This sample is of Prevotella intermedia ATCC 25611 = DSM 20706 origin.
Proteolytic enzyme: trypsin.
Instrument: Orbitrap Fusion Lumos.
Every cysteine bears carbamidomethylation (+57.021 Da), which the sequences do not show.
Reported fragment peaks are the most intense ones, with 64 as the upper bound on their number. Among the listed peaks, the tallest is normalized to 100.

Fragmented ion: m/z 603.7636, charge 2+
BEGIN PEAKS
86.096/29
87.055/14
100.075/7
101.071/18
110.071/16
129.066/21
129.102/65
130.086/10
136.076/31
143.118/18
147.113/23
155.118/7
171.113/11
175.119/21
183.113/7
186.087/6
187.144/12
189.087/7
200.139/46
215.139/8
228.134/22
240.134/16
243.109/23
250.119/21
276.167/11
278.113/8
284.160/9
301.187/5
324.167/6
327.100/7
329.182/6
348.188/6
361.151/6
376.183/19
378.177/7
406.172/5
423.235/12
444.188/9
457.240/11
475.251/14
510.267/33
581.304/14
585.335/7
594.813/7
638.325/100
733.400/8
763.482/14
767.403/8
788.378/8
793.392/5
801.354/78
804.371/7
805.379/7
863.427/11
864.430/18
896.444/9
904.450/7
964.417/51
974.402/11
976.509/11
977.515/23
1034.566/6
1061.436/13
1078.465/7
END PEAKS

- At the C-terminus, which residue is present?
  Arginine, R.

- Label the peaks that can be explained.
  175.119 = y1; 276.167 = y2; 423.235 = y3; 510.267 = y4; 581.304 = y5; 638.325 = y6; 801.354 = y7; 964.417 = y8; 1078.465 = y9; 129.066 = b2; 243.109 = b3; 406.172 = b4; 1061.436 = y9-NH3; 101.071 = a2; 378.177 = a4; 186.087 = int(AN); 250.119 = int(NY-CO); 278.113 = int(NY); 327.100 = int(YM(diox)); 87.055 = imm. N; 136.076 = imm. Y

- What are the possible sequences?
  GANYM(diox)GASFTR (90%)

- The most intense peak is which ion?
  The ion at m/z 638.325 is y6, corresponding to the last 6 residues (GASFTR), charge 1+.

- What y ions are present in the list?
  y1, y2, y3, y4, y5, y6, y7, y8 and y9.

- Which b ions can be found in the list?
  b2, b3 and b4.

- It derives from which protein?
  DUF3308 domain-containing protein (CTM58_10210, A0A2M8TQ99), residues 80 to 90 (shared; other genes: 6).